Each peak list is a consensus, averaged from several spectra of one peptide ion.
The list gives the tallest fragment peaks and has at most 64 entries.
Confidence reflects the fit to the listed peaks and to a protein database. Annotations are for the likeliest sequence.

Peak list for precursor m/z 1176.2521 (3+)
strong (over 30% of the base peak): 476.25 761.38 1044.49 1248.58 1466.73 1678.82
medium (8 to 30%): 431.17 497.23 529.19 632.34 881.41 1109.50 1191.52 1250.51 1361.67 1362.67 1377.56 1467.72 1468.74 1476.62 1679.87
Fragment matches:
761.38 → y7
1044.49 → y10 +PAD
1191.52 → y11 +F
1248.58 → y12 +G
1361.67 → y13 +I
1678.82 → y16 +PGY
632.34 → b6
476.25 → y4 or b4
1362.67 → y13 isotope
1679.87 → y16 isotope
Hits: {"LFSQGVSYTYDDVIFLPGYIGFPADAVDLSTR": 0.90}
Modifications: none | Calculated mass: 3525.7344 Da | Bonds covered: 7 of 31 | Order not shown by the fragments: L1-V6, S7-L16, P17-Y19, P23-D25, A26-R32

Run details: The biological source of the sample is Zea mays. These are HCD spectra. The fragment scans are low resolution (about ±0.5 m/z).